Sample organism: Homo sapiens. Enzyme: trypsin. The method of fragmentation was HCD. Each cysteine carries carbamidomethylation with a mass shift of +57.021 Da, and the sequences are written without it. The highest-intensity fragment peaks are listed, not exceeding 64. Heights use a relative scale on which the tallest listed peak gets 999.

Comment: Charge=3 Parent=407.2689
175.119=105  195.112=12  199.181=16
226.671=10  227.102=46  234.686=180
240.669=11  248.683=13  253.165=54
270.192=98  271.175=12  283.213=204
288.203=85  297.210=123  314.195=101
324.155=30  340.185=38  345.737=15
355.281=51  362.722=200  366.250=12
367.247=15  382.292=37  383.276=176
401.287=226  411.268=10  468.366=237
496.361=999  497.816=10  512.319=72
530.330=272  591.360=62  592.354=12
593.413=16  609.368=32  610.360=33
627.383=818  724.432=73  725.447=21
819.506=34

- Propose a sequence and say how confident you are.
  1. LRLLPPELLR, 99%

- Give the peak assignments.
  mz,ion
175.119,y1
195.112,internal PP
227.102,internal PE
248.683,b4^2
253.165,b2-NH3
270.192,b2
271.175,y2-NH3
288.203,y2
297.210,b5^2
314.195,y5^2
324.155,internal PPE
340.185,internal PEL
345.737,b6^2
355.281,a3
362.722,y6^2
366.250,b3-NH3
383.276,b3
401.287,y3
468.366,a4
496.361,b4
512.319,y4-H2O
530.330,y4
593.413,b5
609.368,y5-H2O
610.360,y5-NH3
627.383,y5
724.432,y6
819.506,b7

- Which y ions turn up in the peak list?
  y1, y2, y3, y4, y5 and y6.

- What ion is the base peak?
  You are looking at b4 at m/z 496.361, which corresponds to the first 4 residues (LRLL), charge 1+.

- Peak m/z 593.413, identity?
  m/z 593.413 = b5; the first 5 residues (LRLLP), charge 1+.